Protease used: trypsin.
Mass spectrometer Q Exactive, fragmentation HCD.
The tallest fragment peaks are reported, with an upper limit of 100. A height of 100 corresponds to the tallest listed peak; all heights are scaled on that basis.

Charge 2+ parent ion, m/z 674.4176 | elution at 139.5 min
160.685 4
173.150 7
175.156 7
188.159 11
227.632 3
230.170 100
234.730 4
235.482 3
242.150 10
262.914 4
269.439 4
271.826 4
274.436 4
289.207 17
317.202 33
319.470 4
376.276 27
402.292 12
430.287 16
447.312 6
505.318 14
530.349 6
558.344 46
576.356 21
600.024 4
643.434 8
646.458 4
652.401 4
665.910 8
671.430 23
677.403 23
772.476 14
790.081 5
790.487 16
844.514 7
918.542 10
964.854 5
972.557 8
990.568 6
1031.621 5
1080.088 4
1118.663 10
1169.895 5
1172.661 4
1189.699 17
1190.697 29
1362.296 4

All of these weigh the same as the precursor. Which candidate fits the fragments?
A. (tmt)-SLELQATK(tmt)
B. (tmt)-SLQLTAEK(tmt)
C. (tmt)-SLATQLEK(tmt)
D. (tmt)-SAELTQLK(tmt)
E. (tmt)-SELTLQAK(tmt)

Which one? B, (tmt)-SLQLTAEK(tmt).

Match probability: 99%
Explained peaks: 376.276 -> y1; 505.318 -> y2; 576.356 -> y3; 677.403 -> y4; 790.487 -> y5; 918.542 -> y6; 1031.621 -> y7; 317.202 -> b1; 430.287 -> b2; 558.344 -> b3; 671.430 -> b4; 772.476 -> b5; 972.557 -> b7; 289.207 -> a1; 402.292 -> a2; 530.349 -> a3; 643.434 -> a4; 242.150 -> internal LQ; 230.170 -> whole tag